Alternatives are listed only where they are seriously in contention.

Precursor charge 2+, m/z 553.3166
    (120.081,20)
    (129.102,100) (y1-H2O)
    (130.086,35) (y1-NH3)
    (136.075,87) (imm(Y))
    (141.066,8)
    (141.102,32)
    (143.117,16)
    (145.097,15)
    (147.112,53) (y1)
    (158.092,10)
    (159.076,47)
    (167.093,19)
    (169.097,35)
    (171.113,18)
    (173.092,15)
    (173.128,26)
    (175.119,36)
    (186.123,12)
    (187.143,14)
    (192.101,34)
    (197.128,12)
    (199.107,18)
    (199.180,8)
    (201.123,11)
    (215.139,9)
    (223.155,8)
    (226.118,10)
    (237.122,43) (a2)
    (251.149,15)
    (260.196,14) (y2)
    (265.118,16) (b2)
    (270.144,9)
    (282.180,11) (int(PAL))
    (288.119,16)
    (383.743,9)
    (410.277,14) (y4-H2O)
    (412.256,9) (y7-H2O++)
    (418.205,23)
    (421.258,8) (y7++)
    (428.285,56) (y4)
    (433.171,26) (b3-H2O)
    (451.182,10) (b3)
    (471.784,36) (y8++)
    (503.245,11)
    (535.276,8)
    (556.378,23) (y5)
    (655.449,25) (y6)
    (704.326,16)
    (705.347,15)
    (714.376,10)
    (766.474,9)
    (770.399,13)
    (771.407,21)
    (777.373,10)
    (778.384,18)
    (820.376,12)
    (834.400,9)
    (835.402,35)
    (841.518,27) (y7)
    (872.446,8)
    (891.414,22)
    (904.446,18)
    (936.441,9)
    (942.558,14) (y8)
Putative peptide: YTE(cam)VKPALK (0.90)
PTMs: carbamidomethylation on E3; Elemental formula: C51H84N12O15; Calculated monoisotopic mass: 1104.6179 Da; Error: +0.7 ppm; Intensity explained: 45%; Bonds covered: 7 of 8; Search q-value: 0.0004

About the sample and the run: In terms of species, the sample is from Arabidopsis thaliana. The sample: material: anthers; time: flower stage 12-15; extract: immunoprecipitate. Enzymatic digestion was performed using trypsin. For these measurements the instrument was LTQ and fragmentation was done by HCD.